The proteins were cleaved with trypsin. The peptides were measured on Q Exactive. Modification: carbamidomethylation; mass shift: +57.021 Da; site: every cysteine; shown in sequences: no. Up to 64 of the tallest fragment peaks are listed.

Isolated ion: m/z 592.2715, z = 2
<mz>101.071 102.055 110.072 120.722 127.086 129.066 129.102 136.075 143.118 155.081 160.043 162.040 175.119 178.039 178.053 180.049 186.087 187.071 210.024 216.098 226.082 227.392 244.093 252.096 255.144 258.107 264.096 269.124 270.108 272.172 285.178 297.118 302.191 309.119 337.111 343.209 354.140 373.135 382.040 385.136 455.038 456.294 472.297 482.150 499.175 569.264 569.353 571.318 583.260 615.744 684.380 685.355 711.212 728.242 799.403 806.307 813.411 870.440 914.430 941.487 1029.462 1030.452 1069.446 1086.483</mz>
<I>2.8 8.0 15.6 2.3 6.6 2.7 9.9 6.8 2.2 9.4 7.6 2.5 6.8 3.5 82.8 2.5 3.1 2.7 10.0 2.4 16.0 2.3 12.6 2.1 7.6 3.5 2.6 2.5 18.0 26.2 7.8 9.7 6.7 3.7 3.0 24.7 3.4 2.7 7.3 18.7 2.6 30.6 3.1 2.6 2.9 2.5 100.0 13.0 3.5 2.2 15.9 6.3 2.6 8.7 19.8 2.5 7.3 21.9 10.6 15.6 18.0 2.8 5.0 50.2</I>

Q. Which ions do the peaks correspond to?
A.
175.119 → y1 +R
272.172 → y2 +P
343.209 → y3 +A
456.294 → y4 +I
571.318 → y5 +D
685.355 → y6 +N
799.403 → y7 +N
914.430 → y8 +D
1029.462 → y9 +D
1086.483 → y10 +G
155.081 → b2 +PG
270.108 → b3 +D
385.136 → b4 +D
499.175 → b5 +N
728.242 → b7 +ND
255.144 → y2-NH3
1069.446 → y10-NH3
252.096 → b3-H2O
482.150 → b5-NH3
711.212 → b7-NH3
127.086 → a2
583.260 → p-H2O^2+

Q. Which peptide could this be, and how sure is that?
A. PGDDNNDIAPR 99%

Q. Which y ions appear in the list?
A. y1, y2, y3, y4, y5, y6, y7, y8, y9 and y10.

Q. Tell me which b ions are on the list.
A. b2, b3, b4, b5 and b7.

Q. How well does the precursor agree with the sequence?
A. The m/z should be 592.2705 in theory, so the error is +1.6 ppm.

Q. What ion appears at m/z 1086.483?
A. Assignment for m/z 1086.483: y10, i.e. the last 10 residues (GDDNNDIAPR), charge 1+.